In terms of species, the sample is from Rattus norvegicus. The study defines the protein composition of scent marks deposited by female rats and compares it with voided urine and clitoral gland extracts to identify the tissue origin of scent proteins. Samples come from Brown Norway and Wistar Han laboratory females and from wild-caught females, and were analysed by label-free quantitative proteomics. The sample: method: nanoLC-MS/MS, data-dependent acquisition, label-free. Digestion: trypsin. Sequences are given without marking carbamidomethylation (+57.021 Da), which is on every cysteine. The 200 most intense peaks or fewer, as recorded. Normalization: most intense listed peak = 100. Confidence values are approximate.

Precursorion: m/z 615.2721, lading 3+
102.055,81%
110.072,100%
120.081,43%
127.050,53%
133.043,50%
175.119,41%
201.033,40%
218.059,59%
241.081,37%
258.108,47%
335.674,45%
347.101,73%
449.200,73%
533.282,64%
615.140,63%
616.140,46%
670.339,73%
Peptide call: CGEEQEADAALHFNPR (90%)
Elemental formula: C76H114N24O28S; Precursor error: -0.6 ppm; Cleavages seen: 5 of 15; Taxon: Rattus norvegicus; Measured neutral mass: 1842.794 Da; Order not fixed by the main ion series: C1-G2, E4-L11, F13-P15
Assignments:
ion	m/z
immonium H	110.07
immonium E	102.06
y5	670.34
b3	347.10
y4	533.28
b2	218.06
a1	133.04
internal-EQ	258.11
y5(2+)	335.67
immonium F	120.08
y1	175.12